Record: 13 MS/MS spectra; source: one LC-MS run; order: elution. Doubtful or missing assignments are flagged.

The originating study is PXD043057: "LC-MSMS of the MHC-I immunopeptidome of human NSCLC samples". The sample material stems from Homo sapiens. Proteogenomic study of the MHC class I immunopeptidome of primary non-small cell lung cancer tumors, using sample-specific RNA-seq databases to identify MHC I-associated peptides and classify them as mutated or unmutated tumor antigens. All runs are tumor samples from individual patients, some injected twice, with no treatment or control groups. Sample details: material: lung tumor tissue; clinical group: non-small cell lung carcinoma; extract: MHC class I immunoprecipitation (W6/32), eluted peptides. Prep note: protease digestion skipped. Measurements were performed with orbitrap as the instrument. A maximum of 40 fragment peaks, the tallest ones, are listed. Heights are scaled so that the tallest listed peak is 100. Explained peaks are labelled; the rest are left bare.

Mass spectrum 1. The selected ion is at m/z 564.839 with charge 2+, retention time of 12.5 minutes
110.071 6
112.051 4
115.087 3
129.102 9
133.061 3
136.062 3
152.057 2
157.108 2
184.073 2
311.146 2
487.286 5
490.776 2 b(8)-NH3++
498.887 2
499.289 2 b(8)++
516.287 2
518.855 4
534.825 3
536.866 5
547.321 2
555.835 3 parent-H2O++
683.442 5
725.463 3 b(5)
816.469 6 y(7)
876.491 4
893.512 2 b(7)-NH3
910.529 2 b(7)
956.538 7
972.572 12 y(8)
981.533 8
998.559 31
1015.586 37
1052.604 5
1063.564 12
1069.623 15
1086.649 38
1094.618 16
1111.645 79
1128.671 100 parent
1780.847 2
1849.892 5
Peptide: RRKQRGQSL
Match probability: 85%
Other contenders: none of these (prob. 15%)
Backbone bonds with an ion: 5 of 8

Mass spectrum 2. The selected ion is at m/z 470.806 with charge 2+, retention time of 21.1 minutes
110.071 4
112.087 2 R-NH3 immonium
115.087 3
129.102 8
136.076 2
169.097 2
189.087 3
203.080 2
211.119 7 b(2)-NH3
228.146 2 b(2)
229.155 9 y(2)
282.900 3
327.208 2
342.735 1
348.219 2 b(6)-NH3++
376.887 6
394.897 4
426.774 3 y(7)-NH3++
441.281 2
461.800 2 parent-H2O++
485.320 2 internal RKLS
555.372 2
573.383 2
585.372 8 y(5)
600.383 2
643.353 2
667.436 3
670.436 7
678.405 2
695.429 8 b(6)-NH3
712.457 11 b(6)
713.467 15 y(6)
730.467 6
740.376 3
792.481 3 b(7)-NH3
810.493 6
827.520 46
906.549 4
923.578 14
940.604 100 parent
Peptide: ARKLSRPL
Match probability: 60%
Other contenders: ARKSRLPL (prob. 15%); none of these (prob. 25%)
The fragments do not clearly separate these candidates.

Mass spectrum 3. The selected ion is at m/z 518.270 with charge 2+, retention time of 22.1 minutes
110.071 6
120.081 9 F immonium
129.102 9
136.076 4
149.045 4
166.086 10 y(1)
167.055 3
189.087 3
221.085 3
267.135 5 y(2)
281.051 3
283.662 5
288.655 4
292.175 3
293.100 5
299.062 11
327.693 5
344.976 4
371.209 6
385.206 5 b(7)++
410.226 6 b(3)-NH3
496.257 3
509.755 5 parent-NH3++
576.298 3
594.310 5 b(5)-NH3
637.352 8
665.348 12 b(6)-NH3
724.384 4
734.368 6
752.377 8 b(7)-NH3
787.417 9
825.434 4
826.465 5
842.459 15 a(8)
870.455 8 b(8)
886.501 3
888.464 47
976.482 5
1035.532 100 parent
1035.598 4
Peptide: RRNPSASTF
Match probability: 70%
Other contenders: none of these (prob. 30%)

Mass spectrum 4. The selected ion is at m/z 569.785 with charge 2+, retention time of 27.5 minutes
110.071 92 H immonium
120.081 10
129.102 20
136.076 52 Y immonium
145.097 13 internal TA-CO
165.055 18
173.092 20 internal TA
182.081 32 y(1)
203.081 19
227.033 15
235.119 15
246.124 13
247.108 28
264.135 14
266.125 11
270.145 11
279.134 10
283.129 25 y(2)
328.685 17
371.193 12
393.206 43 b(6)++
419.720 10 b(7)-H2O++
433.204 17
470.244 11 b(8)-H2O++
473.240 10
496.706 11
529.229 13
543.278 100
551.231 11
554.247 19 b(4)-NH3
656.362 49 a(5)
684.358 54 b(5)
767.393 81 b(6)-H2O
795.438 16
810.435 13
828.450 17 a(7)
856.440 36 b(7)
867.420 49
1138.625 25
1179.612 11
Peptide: RYNHITATY
Match probability: 85%
Other contenders: none of these (prob. 15%)
Backbone bonds with an ion: 4 of 8

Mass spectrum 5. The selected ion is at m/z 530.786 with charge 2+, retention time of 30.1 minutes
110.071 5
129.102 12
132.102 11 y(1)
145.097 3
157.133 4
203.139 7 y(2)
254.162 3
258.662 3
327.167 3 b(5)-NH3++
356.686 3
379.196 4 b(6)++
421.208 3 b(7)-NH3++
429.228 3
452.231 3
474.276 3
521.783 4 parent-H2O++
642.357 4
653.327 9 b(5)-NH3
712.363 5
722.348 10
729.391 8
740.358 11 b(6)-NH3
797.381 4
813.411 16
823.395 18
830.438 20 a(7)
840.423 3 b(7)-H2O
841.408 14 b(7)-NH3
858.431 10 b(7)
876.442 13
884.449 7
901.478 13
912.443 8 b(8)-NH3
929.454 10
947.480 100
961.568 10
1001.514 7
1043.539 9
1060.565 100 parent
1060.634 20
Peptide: RRWNGSTAI
Match probability: 90%
Backbone bonds with an ion: 3 of 8

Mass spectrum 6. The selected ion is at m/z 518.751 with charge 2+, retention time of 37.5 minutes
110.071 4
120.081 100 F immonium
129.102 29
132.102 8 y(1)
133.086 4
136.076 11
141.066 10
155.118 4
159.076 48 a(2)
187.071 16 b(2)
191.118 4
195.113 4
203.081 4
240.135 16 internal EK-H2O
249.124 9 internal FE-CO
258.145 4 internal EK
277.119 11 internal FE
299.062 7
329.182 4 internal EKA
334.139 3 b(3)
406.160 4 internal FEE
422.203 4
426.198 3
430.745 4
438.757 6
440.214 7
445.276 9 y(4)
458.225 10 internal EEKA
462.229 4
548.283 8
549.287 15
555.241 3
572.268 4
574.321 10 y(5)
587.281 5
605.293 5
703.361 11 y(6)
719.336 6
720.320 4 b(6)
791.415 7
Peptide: DAFEEKANI
Match probability: 95%
Backbone bonds with an ion: 6 of 8

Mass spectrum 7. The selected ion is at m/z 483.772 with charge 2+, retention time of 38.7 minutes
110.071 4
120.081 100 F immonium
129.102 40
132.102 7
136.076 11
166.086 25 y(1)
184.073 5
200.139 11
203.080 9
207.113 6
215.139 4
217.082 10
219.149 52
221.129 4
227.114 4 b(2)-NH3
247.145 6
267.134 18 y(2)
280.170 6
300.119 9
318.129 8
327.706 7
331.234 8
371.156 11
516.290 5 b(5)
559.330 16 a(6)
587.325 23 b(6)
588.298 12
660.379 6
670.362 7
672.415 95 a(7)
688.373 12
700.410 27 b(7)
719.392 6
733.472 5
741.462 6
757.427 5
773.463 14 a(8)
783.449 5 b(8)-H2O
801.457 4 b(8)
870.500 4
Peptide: SRKGSALTF
Match probability: 90%
Backbone bonds with an ion: 4 of 8

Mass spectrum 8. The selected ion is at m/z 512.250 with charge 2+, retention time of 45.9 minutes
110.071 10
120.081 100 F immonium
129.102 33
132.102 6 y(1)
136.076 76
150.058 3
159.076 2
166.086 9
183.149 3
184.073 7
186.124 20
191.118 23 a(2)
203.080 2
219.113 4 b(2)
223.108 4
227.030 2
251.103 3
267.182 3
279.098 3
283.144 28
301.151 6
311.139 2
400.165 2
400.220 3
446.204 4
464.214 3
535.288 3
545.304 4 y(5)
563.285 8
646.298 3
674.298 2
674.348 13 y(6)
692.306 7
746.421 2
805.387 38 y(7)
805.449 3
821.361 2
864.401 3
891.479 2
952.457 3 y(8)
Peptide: AFMERAGEL
Match probability: 95%
Backbone bonds with an ion: 5 of 8

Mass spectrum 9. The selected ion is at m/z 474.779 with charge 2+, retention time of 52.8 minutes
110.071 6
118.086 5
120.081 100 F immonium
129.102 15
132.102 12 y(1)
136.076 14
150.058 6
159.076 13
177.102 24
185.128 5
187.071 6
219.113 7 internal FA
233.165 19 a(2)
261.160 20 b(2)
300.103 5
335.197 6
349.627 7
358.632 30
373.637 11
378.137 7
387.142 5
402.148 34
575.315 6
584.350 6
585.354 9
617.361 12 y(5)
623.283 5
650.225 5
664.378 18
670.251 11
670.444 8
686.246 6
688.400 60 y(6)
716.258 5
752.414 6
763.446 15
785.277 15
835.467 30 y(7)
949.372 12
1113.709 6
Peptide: IFATVREL
Match probability: 80%
Other contenders: LFLRASEL (prob. 5%); none of these (prob. 15%)
The fragments do not clearly separate these candidates.

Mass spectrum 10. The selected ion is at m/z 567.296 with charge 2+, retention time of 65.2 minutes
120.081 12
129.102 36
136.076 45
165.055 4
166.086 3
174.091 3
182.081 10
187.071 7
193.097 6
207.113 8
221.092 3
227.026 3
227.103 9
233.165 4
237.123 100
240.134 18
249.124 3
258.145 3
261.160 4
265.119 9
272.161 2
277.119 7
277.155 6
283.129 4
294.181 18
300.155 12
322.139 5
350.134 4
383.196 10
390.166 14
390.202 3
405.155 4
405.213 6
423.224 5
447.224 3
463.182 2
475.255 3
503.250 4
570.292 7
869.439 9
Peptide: no reliable match

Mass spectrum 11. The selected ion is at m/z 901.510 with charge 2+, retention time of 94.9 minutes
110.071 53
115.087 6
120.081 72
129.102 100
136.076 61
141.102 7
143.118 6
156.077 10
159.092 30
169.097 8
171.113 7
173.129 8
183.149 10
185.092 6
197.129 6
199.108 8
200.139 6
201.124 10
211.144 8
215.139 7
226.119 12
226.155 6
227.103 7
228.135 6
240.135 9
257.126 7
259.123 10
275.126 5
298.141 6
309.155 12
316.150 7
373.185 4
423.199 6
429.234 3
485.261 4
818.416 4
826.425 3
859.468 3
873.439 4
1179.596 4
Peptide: none found

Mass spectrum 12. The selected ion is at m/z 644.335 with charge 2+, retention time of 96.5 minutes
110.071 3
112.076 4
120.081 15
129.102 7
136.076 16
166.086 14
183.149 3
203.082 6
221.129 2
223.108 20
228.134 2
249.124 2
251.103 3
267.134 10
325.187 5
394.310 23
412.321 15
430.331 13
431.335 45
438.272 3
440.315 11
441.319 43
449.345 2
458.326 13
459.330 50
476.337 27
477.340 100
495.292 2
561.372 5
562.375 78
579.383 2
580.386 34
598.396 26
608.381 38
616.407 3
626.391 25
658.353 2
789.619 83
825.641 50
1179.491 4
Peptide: not identified

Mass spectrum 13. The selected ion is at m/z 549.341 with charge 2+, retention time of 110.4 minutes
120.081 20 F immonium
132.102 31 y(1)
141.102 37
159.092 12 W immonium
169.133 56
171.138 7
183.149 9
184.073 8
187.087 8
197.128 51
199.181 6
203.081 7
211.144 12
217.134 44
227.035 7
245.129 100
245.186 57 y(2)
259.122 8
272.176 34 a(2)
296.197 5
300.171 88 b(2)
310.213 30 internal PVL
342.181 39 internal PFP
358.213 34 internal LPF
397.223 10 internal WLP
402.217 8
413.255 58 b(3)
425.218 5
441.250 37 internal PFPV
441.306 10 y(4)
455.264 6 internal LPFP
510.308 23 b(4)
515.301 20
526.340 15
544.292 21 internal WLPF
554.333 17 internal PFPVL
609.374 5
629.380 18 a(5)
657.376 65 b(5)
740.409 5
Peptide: IWLPFPVLL
Match probability: 90%
Other contenders: WLPFPVLLL (prob. 5%)
The fragments do not clearly separate these candidates.
Backbone bonds with an ion: 6 of 8